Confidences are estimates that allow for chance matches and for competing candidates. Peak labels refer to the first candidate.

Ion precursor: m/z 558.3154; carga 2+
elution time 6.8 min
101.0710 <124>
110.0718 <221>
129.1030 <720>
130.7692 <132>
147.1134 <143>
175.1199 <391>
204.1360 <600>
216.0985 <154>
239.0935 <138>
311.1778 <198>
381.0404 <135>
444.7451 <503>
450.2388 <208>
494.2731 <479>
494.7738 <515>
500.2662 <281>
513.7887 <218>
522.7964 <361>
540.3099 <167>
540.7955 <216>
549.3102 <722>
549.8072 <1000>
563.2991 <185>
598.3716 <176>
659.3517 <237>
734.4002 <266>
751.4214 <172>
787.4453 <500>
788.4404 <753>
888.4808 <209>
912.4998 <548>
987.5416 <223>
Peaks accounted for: y(1) (147.1134), y(2) (204.1360), y(6) (659.3517), y(7) (787.4453), y(10)^2+ (522.7964), b(3) (216.0985), b(9) (912.4998), y(1)-H2O (129.1030), y(10)-H2O^2+ (513.7887), a(2) (101.0710), parent-H2O^2+ (549.3102), parent-NH3^2+ (549.8072)
Peptide call: AGSIKRPSDGK
Assignment confidence: 99%
Competing matches: n/a
Error: +6.1 ppm
Share of listed intensity explained: 49%
Bond coverage: 6 of 10
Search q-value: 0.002
Protein match: Heterodisulfide reductase subunit A (C3Y92_17695, A0A4P6HU23)
Precursor neutral mass: 1114.616 Da

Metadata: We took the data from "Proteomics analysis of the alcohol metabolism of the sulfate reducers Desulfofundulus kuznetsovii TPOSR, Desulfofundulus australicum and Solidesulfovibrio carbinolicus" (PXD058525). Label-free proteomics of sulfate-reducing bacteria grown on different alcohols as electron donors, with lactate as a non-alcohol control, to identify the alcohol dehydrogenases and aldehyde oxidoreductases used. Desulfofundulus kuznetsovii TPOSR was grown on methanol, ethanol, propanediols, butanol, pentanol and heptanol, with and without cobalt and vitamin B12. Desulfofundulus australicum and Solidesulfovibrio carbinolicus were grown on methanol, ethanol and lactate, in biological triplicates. Sample conditions: material: cells; genotype: wild type; treatment: electron donor: methanol; dose: 20 mM; medium: sulfate basal medium with cobalt and vitamin B12; time: mid-exponential phase. Proteolysis: trypsin. Fragment spectra were generated by HCD and measured on Orbitrap Exploris 480.